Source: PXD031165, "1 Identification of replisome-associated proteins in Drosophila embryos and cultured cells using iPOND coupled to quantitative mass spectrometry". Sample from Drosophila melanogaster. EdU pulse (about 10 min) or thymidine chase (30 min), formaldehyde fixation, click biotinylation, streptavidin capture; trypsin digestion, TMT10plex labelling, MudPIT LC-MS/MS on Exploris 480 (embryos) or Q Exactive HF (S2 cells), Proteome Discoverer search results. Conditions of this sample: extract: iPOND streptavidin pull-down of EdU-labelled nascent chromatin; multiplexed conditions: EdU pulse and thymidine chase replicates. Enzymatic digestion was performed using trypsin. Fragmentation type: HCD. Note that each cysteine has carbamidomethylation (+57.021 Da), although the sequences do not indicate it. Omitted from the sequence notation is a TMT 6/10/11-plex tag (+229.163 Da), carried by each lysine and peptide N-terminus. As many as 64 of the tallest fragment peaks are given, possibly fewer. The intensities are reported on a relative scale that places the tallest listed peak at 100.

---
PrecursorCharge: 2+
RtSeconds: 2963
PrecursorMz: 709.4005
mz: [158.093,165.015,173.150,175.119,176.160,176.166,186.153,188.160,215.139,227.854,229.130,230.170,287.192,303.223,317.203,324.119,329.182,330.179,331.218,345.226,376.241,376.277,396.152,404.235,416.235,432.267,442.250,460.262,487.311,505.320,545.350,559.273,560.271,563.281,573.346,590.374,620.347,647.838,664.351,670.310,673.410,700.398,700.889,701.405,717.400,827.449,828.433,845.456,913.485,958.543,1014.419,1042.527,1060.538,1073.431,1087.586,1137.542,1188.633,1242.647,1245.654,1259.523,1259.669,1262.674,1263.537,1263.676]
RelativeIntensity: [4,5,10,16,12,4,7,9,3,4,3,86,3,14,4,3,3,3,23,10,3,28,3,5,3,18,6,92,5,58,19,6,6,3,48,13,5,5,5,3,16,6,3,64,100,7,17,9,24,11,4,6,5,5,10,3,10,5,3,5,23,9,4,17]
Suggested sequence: TEIQPDEK
Conf.: very strong
Next best: -
Modified residues: only the fixed ones
Calculated monoisotopic mass: 1416.7866 Da
Mass error: -0.1 ppm
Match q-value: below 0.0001
Source protein: ATP synthase subunit gamma, mitochondrial (ATPsyngamma, O01666)
Protein positions: 81-88
Residues the ladder does not order: none
Assigned peaks:
y1: 376.277
y2: 505.320
y3: 620.347
y4: 717.400
y5: 845.456
y6: 958.543
y7: 1087.586
b1: 331.218
b2: 460.262
b3: 573.346
b4: 701.405
b6: 913.485
b7: 1042.527
y2-H2O: 487.311
y5-H2O: 827.449
y5-NH3: 828.433
b2-H2O: 442.250
a1: 303.223
a2: 432.267
a3: 545.350
a4: 673.410
parent-H2O++: 700.398
parent-NH3++: 700.889
intact tag: 230.170